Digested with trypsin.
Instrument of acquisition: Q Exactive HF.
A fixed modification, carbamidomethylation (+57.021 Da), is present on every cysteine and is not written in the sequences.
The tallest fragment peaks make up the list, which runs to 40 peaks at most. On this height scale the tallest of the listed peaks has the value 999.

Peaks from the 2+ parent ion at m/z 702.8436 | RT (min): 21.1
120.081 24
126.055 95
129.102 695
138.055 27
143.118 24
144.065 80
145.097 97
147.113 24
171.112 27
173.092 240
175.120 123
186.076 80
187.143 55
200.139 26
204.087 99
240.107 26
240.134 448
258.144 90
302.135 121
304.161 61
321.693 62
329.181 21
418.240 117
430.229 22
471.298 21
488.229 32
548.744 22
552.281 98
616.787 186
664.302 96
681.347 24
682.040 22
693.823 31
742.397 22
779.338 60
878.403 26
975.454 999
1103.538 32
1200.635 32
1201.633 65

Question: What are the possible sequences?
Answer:
1) TAEKPVDMDATAR (very high, 99%)

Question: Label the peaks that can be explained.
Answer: 175.120 -> y1, 418.240 -> y4, 664.302 -> y6, 779.338 -> y7, 878.403 -> y8, 975.454 -> y9, 488.229 -> y9++, 1103.538 -> y10, 552.281 -> y10++, 173.092 -> b2, 302.135 -> b3, 430.229 -> b4, 145.097 -> a2, 240.134 -> int EK-H2O, 258.144 -> int EK, 329.181 -> int AEK